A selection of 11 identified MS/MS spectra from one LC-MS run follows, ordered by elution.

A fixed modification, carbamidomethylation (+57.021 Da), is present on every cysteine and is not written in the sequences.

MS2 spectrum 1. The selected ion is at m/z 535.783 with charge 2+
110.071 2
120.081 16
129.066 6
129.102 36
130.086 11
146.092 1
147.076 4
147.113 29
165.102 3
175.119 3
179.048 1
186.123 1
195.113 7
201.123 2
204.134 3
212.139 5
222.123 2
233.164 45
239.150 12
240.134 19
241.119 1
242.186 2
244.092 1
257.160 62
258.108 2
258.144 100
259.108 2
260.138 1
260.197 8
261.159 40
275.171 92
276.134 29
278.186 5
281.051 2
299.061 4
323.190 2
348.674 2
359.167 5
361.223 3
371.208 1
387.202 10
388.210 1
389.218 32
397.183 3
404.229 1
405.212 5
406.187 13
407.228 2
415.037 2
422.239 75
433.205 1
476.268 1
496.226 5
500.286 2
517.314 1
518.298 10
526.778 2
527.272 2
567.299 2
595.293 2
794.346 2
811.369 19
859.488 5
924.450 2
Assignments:
* 110.07 = imm. H
* 129.10 = y1-H2O+
* 130.09 = y1-NH3+
* 147.11 = y1+
* 242.19 = y2-H2O+
* 260.20 = y2+
* 348.67 = b6++
* 359.17 = b3+
* 397.18 = b7-H2O++
* 405.21 = y7-H2O++
* 406.19 = b7++
* 476.27 = y4+
* 496.23 = b4+
* 526.78 = precursor-H2O++
* 527.27 = precursor-NH3++
* 567.30 = a5+
* 595.29 = b5+
* 794.35 = b7-NH3+
* 811.37 = b7+
* 924.45 = b8+
Peptide candidates:
* RSDHVTDLK (high)
PTMs: none
Molecular formula: C44H75N15O16
Theoretical neutral mass: 1069.5516 Da
Neutral mass: 1069.551 Da

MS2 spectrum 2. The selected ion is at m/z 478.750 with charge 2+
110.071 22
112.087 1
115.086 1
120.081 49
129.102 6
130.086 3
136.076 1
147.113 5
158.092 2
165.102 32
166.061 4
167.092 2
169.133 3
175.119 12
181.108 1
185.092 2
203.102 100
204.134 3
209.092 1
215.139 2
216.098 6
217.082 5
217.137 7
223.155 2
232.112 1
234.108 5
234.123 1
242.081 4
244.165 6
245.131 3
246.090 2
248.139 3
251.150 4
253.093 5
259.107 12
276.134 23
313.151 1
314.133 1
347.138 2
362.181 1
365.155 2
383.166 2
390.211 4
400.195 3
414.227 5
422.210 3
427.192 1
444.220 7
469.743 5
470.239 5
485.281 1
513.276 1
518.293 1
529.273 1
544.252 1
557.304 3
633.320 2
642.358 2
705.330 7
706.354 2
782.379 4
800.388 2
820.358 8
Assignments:
* 112.09 = imm. R-NH3
* 158.09 = y1-NH3+
* 175.12 = y1+
* 216.10 = a2+
* 248.14 = b4-H2O++
* 383.17 = b3-NH3+
* 400.20 = b3+
* 414.23 = y7++
* 427.19 = y4-NH3+
* 444.22 = y4+
* 469.74 = precursor-H2O++
* 470.24 = precursor-NH3++
* 485.28 = a4+
* 513.28 = b4+
* 557.30 = y5+
* 782.38 = b7+
Peptide candidates:
* ENRIPGDR (high)
PTMs: none
Molecular formula: C38H65N15O14
Theoretical neutral mass: 955.4835 Da
Neutral mass: 955.485 Da

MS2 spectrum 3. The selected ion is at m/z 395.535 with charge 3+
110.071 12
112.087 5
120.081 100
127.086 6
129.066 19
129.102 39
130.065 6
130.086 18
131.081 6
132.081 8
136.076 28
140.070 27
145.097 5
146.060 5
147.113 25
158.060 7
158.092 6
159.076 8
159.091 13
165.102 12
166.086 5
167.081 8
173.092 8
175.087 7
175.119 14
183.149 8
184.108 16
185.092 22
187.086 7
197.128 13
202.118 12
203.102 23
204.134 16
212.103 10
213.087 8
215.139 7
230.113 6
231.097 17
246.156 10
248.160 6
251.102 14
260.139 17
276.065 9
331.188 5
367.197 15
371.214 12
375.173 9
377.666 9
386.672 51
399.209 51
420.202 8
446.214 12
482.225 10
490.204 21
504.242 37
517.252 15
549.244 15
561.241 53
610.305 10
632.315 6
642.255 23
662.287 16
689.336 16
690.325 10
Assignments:
* 112.09 = imm. R-NH3
* 129.10 = y1-H2O+
* 130.09 = y1-NH3+
* 147.11 = y1+
* 159.09 = imm. W
* 371.21 = a5+
* 399.21 = b5+
* 610.31 = b8+
* 632.32 = y7+
* 689.34 = y8+
Peptide candidates:
* RGGAGPGGAGGGWK (high)
PTMs: none
Molecular formula: C50H77N19O15
Theoretical neutral mass: 1183.5847 Da
Neutral mass: 1183.583 Da

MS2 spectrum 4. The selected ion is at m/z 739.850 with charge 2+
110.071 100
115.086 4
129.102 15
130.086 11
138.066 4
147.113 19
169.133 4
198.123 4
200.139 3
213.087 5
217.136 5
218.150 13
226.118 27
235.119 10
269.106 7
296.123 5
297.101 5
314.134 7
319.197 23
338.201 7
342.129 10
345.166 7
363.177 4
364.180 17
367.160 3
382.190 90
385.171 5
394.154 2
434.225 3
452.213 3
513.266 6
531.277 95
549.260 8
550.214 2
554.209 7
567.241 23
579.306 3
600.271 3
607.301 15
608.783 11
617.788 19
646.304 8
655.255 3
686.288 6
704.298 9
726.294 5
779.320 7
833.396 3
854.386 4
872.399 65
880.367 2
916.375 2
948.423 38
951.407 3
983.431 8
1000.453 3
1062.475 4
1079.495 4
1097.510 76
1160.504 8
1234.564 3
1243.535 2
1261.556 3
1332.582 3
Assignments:
* 110.07 = imm. H
* 129.10 = y1-H2O+
* 130.09 = y1-NH3+
* 147.11 = y1+
* 198.12 = int(PQ-CO)
* 200.14 = y2-H2O+
* 213.09 = int(DP)
* 217.14 = a2+
* 218.15 = y2+
* 226.12 = int(PQ)
* 235.12 = int(HP)
* 269.11 = int(MH)
* 296.12 = int(PDT-H2O)
* 314.13 = int(PDT)
* 319.20 = y3+
* 342.13 = int(PED)
* 363.18 = int(HPQ)
* 364.18 = b3-H2O+
* 382.19 = b3+
* 385.17 = int(PDTA)
* 434.23 = y4+
* 452.21 = int(PQPE)
* 513.27 = y5-H2O+
* 531.28 = y5+
* 549.26 = y10++
* 554.21 = int(PEDPD)
* 567.24 = int(PQPED)
* 579.31 = a5+
* 607.30 = b5+
* 608.78 = y11-H2O++
* 617.79 = y11++
* 646.30 = y6+
* 655.26 = int(PEDPDT)
* 833.40 = b7+
* 854.39 = y8-H2O+
* 872.40 = y8+
* 948.42 = b8+
* 983.43 = y9-NH3+
* 1000.45 = y9+
* 1079.50 = y10-H2O+
* 1097.51 = y10+
* 1160.50 = b10+
* 1234.56 = y11+
* 1243.54 = b11-H2O+
* 1261.56 = b11+
* 1332.58 = b12+
Peptide candidates:
* LMHPQPEDPDTAK (very high)
PTMs: none
Molecular formula: C63H99N17O22S
Theoretical neutral mass: 1477.6871 Da
Neutral mass: 1477.685 Da

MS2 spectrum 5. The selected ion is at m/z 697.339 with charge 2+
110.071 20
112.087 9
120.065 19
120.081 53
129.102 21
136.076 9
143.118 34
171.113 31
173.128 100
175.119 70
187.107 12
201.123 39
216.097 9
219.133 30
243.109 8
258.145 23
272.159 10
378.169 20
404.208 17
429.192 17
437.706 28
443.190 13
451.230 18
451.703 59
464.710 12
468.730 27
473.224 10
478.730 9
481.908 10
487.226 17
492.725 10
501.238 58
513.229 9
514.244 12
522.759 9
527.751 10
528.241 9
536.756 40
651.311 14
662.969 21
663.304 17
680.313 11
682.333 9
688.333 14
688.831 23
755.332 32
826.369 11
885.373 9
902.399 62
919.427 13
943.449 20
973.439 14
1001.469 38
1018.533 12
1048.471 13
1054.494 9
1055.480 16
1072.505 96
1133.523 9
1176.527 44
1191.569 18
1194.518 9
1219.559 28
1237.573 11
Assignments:
* 112.09 = imm. R-NH3
* 120.08 = imm. F
* 143.12 = int(LG-CO)
* 171.11 = int(LG)
* 173.13 = a2+
* 175.12 = y1+
* 201.12 = b2+
* 258.15 = b3+
* 404.21 = y6++
* 451.23 = y3+
* 468.73 = y7++
* 536.76 = b10-H2O++
* 651.31 = y5+
* 688.33 = precursor-H2O++
* 688.83 = precursor-NH3++
* 919.43 = y7-NH3+
* 943.45 = b9+
* 1048.47 = y8-NH3+
* 1072.51 = b10-H2O+
* 1176.53 = y10-NH3+
* 1191.57 = a11+
* 1219.56 = b11+
Peptide candidates:
* SLGAEERAEFER (very high)
PTMs: none
Molecular formula: C58H92N18O22
Theoretical neutral mass: 1392.6634 Da
Neutral mass: 1392.663 Da

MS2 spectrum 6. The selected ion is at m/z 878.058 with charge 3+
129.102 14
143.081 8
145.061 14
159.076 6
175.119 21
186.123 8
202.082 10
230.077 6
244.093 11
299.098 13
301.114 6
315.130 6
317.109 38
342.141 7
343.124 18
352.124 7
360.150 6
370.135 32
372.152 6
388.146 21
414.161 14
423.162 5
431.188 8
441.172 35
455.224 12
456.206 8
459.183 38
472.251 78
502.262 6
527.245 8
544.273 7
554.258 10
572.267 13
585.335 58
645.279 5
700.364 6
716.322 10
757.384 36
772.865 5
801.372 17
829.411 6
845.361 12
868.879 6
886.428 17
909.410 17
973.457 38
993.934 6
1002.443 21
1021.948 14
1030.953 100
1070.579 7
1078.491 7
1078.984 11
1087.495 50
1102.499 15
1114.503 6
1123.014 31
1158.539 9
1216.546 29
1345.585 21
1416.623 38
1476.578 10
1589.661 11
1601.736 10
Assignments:
* 143.08 = int(AA)
* 145.06 = b2+
* 175.12 = y1+
* 186.12 = int(GK)
* 202.08 = b3+
* 230.08 = int(GGD)
* 244.09 = int(EN)
* 299.10 = b4-H2O+
* 301.11 = int(GGDA)
* 315.13 = int(AEN)
* 317.11 = b4+
* 360.15 = a5+
* 370.14 = b5-H2O+
* 388.15 = b5+
* 431.19 = a6+
* 441.17 = b6-H2O+
* 455.22 = y4-NH3+
* 459.18 = b6+
* 472.25 = y4+
* 544.27 = a7+
* 554.26 = b7-H2O+
* 572.27 = b7+
* 585.34 = y5+
* 700.36 = y6+
* 757.38 = y7+
* 772.87 = y14++
* 801.37 = y15++
* 886.43 = y8+
* 909.41 = y17++
* 973.46 = y9+
* 993.93 = y19-NH3++
* 1002.44 = y19++
* 1021.95 = y20-H2O++
* 1030.95 = y20++
* 1078.49 = y21-H2O++
* 1078.98 = y21-NH3++
* 1087.50 = y21++
* 1102.50 = y10+
* 1114.50 = y22-NH3++
* 1123.01 = y22++
* 1158.54 = y23++
* 1216.55 = b14+
* 1345.59 = y12+
* 1416.62 = b16+
* 1601.74 = y15+
Peptide candidates:
* SGGDAALGGESEGKAENESEGDIPAER (very high)
PTMs: none
Molecular formula: C104H166N32O48
Theoretical neutral mass: 2631.1532 Da
Neutral mass: 2631.152 Da

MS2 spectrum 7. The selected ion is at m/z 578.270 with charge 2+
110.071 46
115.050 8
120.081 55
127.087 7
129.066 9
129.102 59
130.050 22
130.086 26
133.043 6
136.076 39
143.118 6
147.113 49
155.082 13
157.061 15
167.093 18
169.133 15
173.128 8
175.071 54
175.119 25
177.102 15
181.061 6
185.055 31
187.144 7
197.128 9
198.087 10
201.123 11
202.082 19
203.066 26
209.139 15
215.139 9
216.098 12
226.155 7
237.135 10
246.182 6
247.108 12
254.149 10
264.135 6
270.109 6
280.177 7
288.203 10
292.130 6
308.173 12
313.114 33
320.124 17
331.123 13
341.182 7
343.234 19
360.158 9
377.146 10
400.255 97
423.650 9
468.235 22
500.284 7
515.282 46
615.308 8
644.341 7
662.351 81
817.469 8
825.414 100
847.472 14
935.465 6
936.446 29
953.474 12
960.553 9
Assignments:
* 120.08 = imm. F
* 127.09 = int(GP-CO)
* 129.10 = y1-H2O+
* 130.09 = y1-NH3+
* 136.08 = imm. Y
* 147.11 = y1+
* 155.08 = int(GP)
* 169.13 = int(PV-CO)
* 175.07 = a2+
* 185.06 = b2-H2O+
* 197.13 = int(PV)
* 198.09 = int(SQ-H2O)
* 203.07 = b2+
* 216.10 = int(SQ)
* 246.18 = y2+
* 254.15 = int(GPV)
* 264.14 = int(QY-CO)
* 270.11 = int(DGP)
* 292.13 = int(QY)
* 313.11 = b3-H2O+
* 320.12 = int(FDG)
* 331.12 = b3+
* 343.23 = y3+
* 400.26 = y4+
* 468.24 = y8-H2O++
* 515.28 = y5+
* 644.34 = y6-H2O+
* 662.35 = y6+
* 825.41 = y7+
* 935.47 = y8-H2O+
* 936.45 = y8-NH3+
* 953.47 = y8+
Peptide candidates:
* DSQYFDGPVK (very high)
PTMs: none
Molecular formula: C52H74N12O18
Theoretical neutral mass: 1154.5244 Da
Neutral mass: 1154.525 Da

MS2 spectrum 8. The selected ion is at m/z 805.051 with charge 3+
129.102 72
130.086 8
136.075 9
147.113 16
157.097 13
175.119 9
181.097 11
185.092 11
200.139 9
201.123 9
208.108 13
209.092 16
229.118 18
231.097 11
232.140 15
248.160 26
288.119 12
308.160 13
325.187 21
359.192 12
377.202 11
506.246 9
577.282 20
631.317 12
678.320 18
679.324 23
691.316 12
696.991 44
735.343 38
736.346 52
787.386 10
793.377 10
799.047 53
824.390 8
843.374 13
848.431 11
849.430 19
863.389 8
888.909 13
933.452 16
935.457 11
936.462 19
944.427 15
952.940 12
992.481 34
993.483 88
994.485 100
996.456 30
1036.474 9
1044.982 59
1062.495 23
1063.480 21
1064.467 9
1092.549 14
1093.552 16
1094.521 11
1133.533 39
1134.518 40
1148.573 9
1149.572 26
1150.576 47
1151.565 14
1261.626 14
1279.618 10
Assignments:
* 129.10 = y1-H2O+
* 130.09 = y1-NH3+
* 147.11 = y1+
* 157.10 = int(PS-CO)
* 185.09 = int(PS)
* 200.14 = int(AK)
* 208.11 = b2-H2O+
* 209.09 = b2-NH3+
* 231.10 = int(ET)
* 248.16 = y2+
* 308.16 = b3-NH3+
* 325.19 = b3+
* 359.19 = y3-H2O+
* 377.20 = y3+
* 506.25 = y4+
* 577.28 = y5+
* 631.32 = y11++
* 696.99 = y19+++
* 787.39 = y7-NH3+
* 799.05 = precursor-H2O+++
* 824.39 = y15++
* 863.39 = b8-H2O+
* 888.91 = y16++
* 933.45 = y8+
* 944.43 = y17-NH3++
* 952.94 = y17++
* 996.46 = y18++
* 1036.47 = y19-NH3++
* 1044.98 = y19++
* 1062.50 = y9+
* 1094.52 = y20++
* 1133.53 = y10+
* 1261.63 = y11+
Peptide candidates:
* QPVPSQEDEAAKAEEQVAEETK (very high)
PTMs: none
Molecular formula: C100H161N27O42
Theoretical neutral mass: 2412.1292 Da
Neutral mass: 2412.131 Da

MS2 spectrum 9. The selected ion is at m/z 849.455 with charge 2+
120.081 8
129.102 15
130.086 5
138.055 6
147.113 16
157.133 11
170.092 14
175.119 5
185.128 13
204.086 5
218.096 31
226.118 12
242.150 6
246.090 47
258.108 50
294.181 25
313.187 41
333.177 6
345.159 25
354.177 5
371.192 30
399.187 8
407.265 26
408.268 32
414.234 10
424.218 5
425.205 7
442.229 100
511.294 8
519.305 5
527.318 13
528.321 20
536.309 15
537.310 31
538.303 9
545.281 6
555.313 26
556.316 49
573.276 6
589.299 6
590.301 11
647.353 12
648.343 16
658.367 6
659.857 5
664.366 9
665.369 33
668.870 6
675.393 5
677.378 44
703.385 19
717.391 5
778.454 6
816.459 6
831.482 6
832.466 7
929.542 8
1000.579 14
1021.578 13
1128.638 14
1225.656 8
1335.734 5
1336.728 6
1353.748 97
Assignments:
* 129.10 = y1-H2O+
* 130.09 = y1-NH3+
* 147.11 = y1+
* 218.10 = a2+
* 246.09 = b2+
* 313.19 = int(QAL)
* 333.18 = y3+
* 345.16 = b3+
* 354.18 = int(PQQ)
* 668.87 = y12-NH3++
* 677.38 = y12++
* 717.39 = y6+
* 816.46 = y7+
* 929.54 = y8+
* 1000.58 = y9+
* 1128.64 = y10+
* 1335.73 = y12-H2O+
* 1336.73 = y12-NH3+
* 1353.75 = y12+
Peptide candidates:
* NMVPQQALVVREGEK (very high)
PTMs: none
Molecular formula: C72H124N22O23S
Theoretical neutral mass: 1696.8930 Da
Neutral mass: 1696.895 Da

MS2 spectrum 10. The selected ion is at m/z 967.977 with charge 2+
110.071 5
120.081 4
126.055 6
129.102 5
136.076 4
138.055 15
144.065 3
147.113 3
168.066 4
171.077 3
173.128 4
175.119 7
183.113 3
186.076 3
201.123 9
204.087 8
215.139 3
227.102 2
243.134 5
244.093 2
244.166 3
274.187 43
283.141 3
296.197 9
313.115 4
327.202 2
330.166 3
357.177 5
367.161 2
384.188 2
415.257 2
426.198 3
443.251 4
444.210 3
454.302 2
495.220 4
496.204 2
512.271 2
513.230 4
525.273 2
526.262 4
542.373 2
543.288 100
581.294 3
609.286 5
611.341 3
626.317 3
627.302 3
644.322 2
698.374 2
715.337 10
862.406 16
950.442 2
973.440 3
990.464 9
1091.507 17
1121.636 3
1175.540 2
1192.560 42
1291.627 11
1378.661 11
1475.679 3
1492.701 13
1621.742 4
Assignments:
* 120.08 = imm. F
* 173.13 = a2+
* 175.12 = y1+
* 183.11 = b2-H2O+
* 201.12 = b2+
* 215.14 = int(LE-CO)
* 243.13 = int(LE)
* 244.09 = int(EN)
* 274.19 = y2+
* 296.20 = b3-H2O+
* 330.17 = int(SLE)
* 357.18 = int(LEN)
* 415.26 = a4+
* 443.25 = b4+
* 444.21 = int(SLEN)
* 525.27 = y5-H2O+
* 526.26 = y5-NH3+
* 543.29 = y5+
* 626.32 = b6-H2O+
* 627.30 = b6-NH3+
* 644.32 = b6+
* 715.34 = y7+
* 862.41 = y8+
* 973.44 = y9-NH3+
* 990.46 = y9+
* 1091.51 = y10+
* 1175.54 = y11-NH3+
* 1192.56 = y11+
* 1291.63 = y12+
* 1378.66 = y13+
* 1475.68 = y14-NH3+
* 1492.70 = y14+
* 1621.74 = y15+
Peptide candidates:
* LSLENSVTTQFGDPGDVR (very high)
PTMs: none
Molecular formula: C82H131N23O31
Theoretical neutral mass: 1933.9381 Da
Neutral mass: 1933.939 Da

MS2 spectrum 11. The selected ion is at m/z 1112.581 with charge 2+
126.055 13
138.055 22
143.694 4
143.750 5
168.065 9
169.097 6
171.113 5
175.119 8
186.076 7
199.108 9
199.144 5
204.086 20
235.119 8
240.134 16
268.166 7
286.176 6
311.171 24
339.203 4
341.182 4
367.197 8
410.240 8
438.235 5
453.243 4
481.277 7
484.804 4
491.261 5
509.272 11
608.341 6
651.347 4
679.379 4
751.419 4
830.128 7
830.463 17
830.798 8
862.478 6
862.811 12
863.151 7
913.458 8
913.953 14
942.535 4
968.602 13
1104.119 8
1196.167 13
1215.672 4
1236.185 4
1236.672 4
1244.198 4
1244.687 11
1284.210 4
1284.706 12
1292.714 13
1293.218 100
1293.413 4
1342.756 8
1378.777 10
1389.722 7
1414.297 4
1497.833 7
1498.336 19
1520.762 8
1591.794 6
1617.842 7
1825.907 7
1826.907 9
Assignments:
* 175.12 = y1+
* 199.14 = b2+
* 268.17 = b3-H2O+
* 286.18 = b3+
* 913.46 = y16++
* 913.95 = y16++ isotope
* 1389.72 = y12+
* 1520.76 = y13+
* 1591.79 = y14+
* 1825.91 = y16+
* 1826.91 = y16+ isotope
Peptide candidates:
* VVSIPHAMTGSDVLQWISQR (high)
PTMs: none
Molecular formula: C98H158N28O29S
Theoretical neutral mass: 2223.1470 Da
Neutral mass: 2223.147 Da

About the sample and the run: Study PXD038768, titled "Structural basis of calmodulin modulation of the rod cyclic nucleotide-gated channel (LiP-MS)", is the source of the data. Sample: Bos taurus. Limited proteolysis coupled to mass spectrometry (LiP-MS) was used to map structural changes in the rod cyclic nucleotide-gated channel when it binds calmodulin, directly in native bovine rod outer segment membranes. Membrane suspensions were incubated with increasing amounts of calmodulin (0-3 ug) and briefly digested with proteinase K (LiP), or mock-treated with water as trypsin-only controls, in quadruplicates. The sample: material: rod outer segment membranes. The protease used was trypsin. Fragmentation was carried out by HCD, with Orbitrap Exploris 480 as the instrument.